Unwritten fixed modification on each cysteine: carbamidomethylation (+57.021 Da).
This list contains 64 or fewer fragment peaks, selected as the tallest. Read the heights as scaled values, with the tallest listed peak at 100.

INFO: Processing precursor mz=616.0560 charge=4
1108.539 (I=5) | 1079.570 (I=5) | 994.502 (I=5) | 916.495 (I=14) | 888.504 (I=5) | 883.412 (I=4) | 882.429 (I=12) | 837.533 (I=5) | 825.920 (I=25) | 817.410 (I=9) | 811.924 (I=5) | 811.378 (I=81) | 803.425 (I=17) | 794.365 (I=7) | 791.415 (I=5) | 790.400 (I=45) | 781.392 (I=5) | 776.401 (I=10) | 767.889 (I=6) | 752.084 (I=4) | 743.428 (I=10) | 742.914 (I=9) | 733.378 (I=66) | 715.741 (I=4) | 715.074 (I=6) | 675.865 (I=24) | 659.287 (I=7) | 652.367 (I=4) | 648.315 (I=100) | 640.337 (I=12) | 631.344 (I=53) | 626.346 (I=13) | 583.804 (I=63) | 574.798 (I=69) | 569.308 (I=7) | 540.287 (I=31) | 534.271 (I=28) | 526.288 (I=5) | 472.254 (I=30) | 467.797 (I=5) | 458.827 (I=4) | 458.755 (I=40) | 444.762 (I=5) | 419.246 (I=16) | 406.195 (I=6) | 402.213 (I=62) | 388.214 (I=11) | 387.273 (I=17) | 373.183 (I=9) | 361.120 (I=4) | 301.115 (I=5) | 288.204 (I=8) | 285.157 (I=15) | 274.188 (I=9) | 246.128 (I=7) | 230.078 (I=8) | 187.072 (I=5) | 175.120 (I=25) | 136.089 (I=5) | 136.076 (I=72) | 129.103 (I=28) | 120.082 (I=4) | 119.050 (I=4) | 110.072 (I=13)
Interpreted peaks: 648.32 (y5); 811.38 (y6); 136.08 (imm(Y)); 574.80 (b10-H2O++); 733.38 (b13++); 583.80 (b10++); 402.21 (b7++); 631.34 (b11-H2O++); 790.40 (b14++); 458.76 (b8++); 540.29 (b9++); 472.25 (b4); 534.27 (y4); 175.12 (y1); 825.92 (b15++); 675.87 (b12++); 803.43 (b7); 419.25 (y3); 285.16 (b5++); 916.50 (b8); 110.07 (imm(H)); 817.41 (b15-NH3++); 373.18 (b3); 230.08 (internal DN); 288.20 (y2); 569.31 (b5); 406.20 (y6++); 1079.57 (b9); 888.50 (a8); 781.39 (b14-H2O++); 187.07 (internal AD); 301.12 (internal ADN); 361.12 (internal NDM)
Best hit: RSEVPPHIYSIADNAYNDMLR (0.99)
Formula: C107H165N31O34S
Matched intensity: 80%
Measured neutral mass: 2460.195 Da

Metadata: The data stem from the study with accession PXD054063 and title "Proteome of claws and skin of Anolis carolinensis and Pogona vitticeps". Species listed for the study: Anolis carolinensis and Pogona vitticeps. Sample conditions: material: back skin. Protease for the digest: trypsin. Mass spectrometer Orbitrap Exploris 480, fragmentation HCD.